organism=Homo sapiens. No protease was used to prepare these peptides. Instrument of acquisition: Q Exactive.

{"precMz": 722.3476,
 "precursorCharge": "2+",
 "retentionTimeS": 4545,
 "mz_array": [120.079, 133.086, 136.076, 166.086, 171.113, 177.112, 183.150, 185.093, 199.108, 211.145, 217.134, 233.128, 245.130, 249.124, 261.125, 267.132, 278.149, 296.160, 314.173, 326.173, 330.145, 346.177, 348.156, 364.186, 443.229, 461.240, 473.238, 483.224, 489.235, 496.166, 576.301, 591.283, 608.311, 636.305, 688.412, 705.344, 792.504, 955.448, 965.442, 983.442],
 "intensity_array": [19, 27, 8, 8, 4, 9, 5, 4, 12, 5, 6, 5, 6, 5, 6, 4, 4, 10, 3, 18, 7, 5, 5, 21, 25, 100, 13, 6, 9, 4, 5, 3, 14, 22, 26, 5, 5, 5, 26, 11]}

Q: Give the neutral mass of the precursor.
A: M = (m/z − 1.00728) × 2 = 1442.681 Da.

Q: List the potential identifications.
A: FPIDYPYSPPTF
Conf.: 99%

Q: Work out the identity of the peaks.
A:
- imm. F, 120.08
- imm. Y, 136.08
- y1, 166.09
- int. PT-CO, 171.11
- int. PI-CO, 183.15
- int. SP, 185.09
- int. PT, 199.11
- int. PI, 211.15
- a2, 217.13
- int. YP-CO, 233.13
- b2, 245.13
- y2-H2O, 249.12
- int. YP, 261.13
- y2, 267.13
- int. PPT-H2O, 278.15
- int. PPT, 296.16
- int. PID, 326.17
- int. PYS-H2O, 330.15
- y3-H2O, 346.18
- int. PYS, 348.16
- y3, 364.19
- y4-H2O, 443.23
- y4, 461.24
- b4, 473.24
- int. PIDY, 489.24
- a5, 608.31
- b5, 636.31
- a8, 955.45
- b8-H2O, 965.44
- b8, 983.44

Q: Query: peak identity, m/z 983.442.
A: It is b8 at m/z 983.442: the first 8 residues (FPIDYPYS), charge 1+.

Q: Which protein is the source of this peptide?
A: Ubiquitin-conjugating enzyme E2 R2 (UBE2R2, Q712K3), residues 64 to 75.